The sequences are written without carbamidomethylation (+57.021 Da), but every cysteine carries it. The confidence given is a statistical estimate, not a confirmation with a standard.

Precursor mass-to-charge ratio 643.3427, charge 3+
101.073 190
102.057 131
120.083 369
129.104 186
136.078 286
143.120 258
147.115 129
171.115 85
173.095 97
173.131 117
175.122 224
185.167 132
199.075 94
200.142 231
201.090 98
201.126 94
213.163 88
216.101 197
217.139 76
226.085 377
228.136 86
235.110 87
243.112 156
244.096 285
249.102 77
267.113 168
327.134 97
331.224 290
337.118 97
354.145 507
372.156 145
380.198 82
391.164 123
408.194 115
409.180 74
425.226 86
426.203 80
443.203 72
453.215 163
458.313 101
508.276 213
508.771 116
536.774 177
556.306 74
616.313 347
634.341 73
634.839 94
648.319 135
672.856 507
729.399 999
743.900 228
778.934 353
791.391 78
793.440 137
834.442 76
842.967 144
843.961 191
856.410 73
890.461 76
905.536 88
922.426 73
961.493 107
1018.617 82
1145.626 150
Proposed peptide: ENQVLITDQVVENDRR, 0.99
Modified residues: none
Precursor mass error: +15.7 ppm
Explained intensity: 53%
Backbone bonds with an ion: 8 of 15
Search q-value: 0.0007
Protein match: 2,3,4,5-tetrahydropyridine-2,6-dicarboxylate N-acetyltransferase (dapD, A0A2R8A1P9)
Protein's organism: Carnobacterium divergens
Measured neutral mass: 1927.006 Da
Residues the ladder does not order: E1-N2, T7-D8, Q9-D14
Ions assigned: 175.122: y1 +R; 331.224: y2 +R; 508.276: y8++; 616.313: y10++ +TD; 672.856: y11++ +I; 729.399: y12++ +L; 778.934: y13++ +V; 842.967: y14++ +Q; 244.096: b2 +EN; 372.156: b3 +Q; 834.442: y14-NH3++; 226.085: b2-H2O; 354.145: b3-H2O; 453.215: b4-H2O; 102.057: a1; 216.101: a2; 185.167: internal-VL-CO; 200.142: internal-QV-CO; 213.163: internal-VL; 228.136: internal-QV; 243.112: internal-NQ; 101.073: imm(Q)
Probable second peptide in the scan: NETVGNAVALANKPNFDR [z=3] - 648.319: y5; 890.461: y7; 961.493: y8; 1145.626: y10

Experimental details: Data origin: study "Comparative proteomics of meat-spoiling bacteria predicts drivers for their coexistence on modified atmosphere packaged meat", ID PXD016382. Conditions of this sample: material: bacterial cells; medium: meat simulation medium; time: exponential growth phase. Digestion was done with trypsin. Which instrument and fragmentation? Q Exactive HF-X and HCD.